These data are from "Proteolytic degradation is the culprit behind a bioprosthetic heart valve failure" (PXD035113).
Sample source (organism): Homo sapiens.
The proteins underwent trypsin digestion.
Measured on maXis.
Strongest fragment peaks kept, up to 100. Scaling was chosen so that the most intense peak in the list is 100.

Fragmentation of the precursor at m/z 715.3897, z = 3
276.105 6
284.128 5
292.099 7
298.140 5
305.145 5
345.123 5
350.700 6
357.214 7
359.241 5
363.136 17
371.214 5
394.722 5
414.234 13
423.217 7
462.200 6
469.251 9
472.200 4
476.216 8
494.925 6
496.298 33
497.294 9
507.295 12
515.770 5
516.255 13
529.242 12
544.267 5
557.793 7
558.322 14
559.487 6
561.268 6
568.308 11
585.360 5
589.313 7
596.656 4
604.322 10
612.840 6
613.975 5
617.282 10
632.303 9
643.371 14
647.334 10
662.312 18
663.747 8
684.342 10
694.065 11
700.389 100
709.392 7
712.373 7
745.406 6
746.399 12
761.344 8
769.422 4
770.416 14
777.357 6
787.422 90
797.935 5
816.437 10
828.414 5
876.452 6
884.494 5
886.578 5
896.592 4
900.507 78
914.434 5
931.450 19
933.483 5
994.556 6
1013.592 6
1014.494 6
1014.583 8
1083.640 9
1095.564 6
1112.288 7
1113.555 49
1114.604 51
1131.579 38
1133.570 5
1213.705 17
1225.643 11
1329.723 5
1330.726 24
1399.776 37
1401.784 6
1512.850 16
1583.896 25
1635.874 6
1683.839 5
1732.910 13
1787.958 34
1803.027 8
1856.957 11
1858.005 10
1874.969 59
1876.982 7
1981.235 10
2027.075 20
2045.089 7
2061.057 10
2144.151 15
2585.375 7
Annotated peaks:
| m/z | ion |
|---|---|
| 359.241 | y3 |
| 496.298 | y4 |
| 643.371 | y5 |
| 700.389 | y6 |
| 350.700 | y6 2+ |
| 787.422 | y7 |
| 900.507 | y8 |
| 1013.592 | y9 |
| 507.295 | y9 2+ |
| 1213.705 | y11 |
| 1399.776 | y13 |
| 1512.850 | y14 |
| 1583.896 | y15 |
| 1787.958 | y17 |
| 1874.969 | y18 |
| 2045.089 | y20 |
| 357.214 | b4 |
| 414.234 | b5 |
| 561.268 | b6 |
| 632.303 | b7 |
| 745.406 | b8 |
| 816.437 | b9 |
| 931.450 | b10 |
| 1131.579 | b12 |
| 1856.957 | b19 |
| 769.422 | y7-H2O |
| 2027.075 | y20-H2O |
| 568.308 | b7-CH4SO |
| 1113.555 | b12-H2O |
| 709.392 | precursor-H2O 3+ |
| 2144.151 | precursor |
| 292.099 | SGM[Oxidation] internal |
| 363.136 | SGM[Oxidation]A internal |
Putative peptide: VGLSGM[Oxidation]AIADVTLLSGFHALR, probability 0.99
Modified residues: oxidation on M6
Mass error: +0.6 ppm
Cleavages seen: 17 of 20
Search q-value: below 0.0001
Neutral mass: 2143.147 Da
Order taken from the database: G2-L3, V11-T12, L20-R21